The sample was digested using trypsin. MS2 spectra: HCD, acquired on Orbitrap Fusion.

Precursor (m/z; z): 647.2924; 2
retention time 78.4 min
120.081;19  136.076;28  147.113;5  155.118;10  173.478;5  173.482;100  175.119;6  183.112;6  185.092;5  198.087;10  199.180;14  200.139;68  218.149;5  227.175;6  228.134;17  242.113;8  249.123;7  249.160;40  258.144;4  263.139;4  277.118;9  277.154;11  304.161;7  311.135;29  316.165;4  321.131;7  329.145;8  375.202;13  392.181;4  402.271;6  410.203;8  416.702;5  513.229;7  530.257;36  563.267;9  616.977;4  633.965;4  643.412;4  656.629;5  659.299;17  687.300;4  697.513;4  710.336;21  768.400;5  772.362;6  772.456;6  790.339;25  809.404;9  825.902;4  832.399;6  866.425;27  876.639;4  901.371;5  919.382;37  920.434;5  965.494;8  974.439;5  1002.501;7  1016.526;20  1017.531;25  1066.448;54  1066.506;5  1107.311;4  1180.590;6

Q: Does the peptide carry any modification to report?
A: Nope.

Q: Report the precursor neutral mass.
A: 1292.570 Da, where the mass equals 2 times (m/z − 1.00728).

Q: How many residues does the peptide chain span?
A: It contains 10 residues.

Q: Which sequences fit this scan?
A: NLFEMEPEER, very high

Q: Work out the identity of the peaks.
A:
a2: 200.139
y8: 1066.448
y7: 919.382
y4: 530.257
y6: 790.339
F immonium: 120.081
y5: 659.299
b2: 228.134
b3: 375.202
y2: 304.161
y4-NH3: 513.229
y1: 175.119
y7-H2O: 901.371
Looks chimeric with: LYDEELQAIAK, charge 2, m/z 646.84; its peaks: y1 147.113, y2 218.149, b2 277.154, b3 392.181, y4 402.271, y6 643.412, y7 772.456, y9 1016.526